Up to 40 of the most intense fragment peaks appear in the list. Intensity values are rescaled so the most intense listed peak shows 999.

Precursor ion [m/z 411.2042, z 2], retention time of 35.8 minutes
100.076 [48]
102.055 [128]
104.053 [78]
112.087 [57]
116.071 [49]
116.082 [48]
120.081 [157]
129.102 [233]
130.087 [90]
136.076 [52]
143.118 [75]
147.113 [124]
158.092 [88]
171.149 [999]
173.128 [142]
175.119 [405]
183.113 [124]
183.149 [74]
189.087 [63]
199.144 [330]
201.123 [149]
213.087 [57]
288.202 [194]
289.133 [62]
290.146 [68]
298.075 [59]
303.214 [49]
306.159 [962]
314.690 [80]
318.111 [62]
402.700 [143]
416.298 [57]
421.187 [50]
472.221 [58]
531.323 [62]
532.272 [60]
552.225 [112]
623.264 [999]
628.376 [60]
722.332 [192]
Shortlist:
1) VVAMDMR (almost certain, 99%)
Theoretical neutral mass: 820.3935 Da
Cleavages seen: 6 of 6
Order not shown by the fragments: none
Marked peaks:
104.053  Imm-M
112.087  Imm-R-NH3
158.092  y1-NH3
171.149  a2
175.119  y1
199.144  b2
289.133  y2-NH3
306.159  y2
318.111  AMD internal
421.187  y3
552.225  y4
623.264  y5
722.332  y6

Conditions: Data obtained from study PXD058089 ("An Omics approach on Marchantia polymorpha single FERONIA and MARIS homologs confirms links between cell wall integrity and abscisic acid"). The sample was obtained from Marchantia polymorpha. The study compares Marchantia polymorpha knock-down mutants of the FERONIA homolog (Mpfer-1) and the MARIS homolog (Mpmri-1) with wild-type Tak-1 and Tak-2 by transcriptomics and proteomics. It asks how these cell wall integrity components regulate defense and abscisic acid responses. Experimental condition: run type: fraction series; material: thallus with rhizoids; pooled conditions: Tak-1, Tak-2, Mpfer-1, Mpmri-1; extract: strong cation exchange fractionation; fraction: SCX fraction 6. The proteins had been digested by trypsin. How were the spectra acquired? On Q Exactive Plus, using HCD.